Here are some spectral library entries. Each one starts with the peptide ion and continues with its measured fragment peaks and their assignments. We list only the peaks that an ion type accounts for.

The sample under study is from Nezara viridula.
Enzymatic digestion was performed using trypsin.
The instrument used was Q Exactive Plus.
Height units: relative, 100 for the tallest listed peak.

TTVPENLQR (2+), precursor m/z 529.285
ion 74.061: 14.0 a_1 / ion 84.044: 15.8 immonium E-H2O / ion 86.097: 35.3 immonium L/I / ion 87.056: 3.2 immonium N /
ion 101.071: 9.5 immonium Q / ion 102.055: 5.5 immonium E / ion 169.133: 3.8 int. VP-CO / ion 175.105: 7.4 a_2 /
ion 175.121: 13.1 y_1 / ion 185.092: 42.2 b_2-H2O / ion 197.129: 9.1 int. VP / ion 199.108: 3.7 int. PE-CO /
ion 203.102: 23.7 b_2 / ion 214.154: 20.8 int. LQ-CO / ion 227.103: 3.2 int. PE / ion 242.148: 6.8 int. LQ /
ion 284.160: 26.3 b_3-H2O / ion 303.177: 1.9 y_2 / ion 378.703: 48.1 y_6^2+ / ion 428.237: 6.7 y_7^2+ /
ion 520.280: 3.7 parent-H2O^2+ / ion 659.346: 9.0 y_5 / ion 756.399: 100.0 y_6 / ion 855.463: 11.0 y_7
ID confidence: 0.98

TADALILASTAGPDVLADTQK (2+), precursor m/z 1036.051
ion 288.120: 14.0 b_3 / ion 298.212: 6.6 int. ALI / ion 300.155: 6.4 int. DAL / ion 341.147: 3.6 b_4-H2O /
ion 359.157: 21.3 b_4 / ion 376.218: 15.5 y_3 / ion 401.203: 3.7 int. LADT / ion 444.244: 6.1 a_5 /
ion 454.229: 26.0 b_5-H2O / ion 472.239: 43.4 b_5 / ion 491.245: 17.4 y_4 / ion 557.330: 11.7 a_6 /
ion 562.283: 26.5 y_5 / ion 567.314: 25.4 b_6-H2O / ion 585.322: 37.1 b_6 / ion 675.366: 19.5 y_6 /
ion 680.395: 13.0 b_7-H2O / ion 698.405: 17.9 b_7 / ion 751.430: 16.9 b_8-H2O / ion 769.449: 17.6 b_8 /
ion 774.437: 7.0 y_7 / ion 986.514: 42.5 y_9 / ion 1010.544: 4.9 b_11-H2O / ion 1025.520: 5.1 y_10-H2O /
ion 1043.537: 100.0 y_10 / ion 1114.568: 45.7 y_11 / ion 1215.620: 21.7 y_12 / ion 1284.649: 5.5 y_13-H2O /
ion 1302.652: 55.1 y_13 / ion 1355.688: 5.1 y_14-H2O / ion 1373.683: 49.3 y_14 / ion 1486.776: 43.5 y_15 /
ion 1599.857: 15.2 y_16
ID confidence: 0.99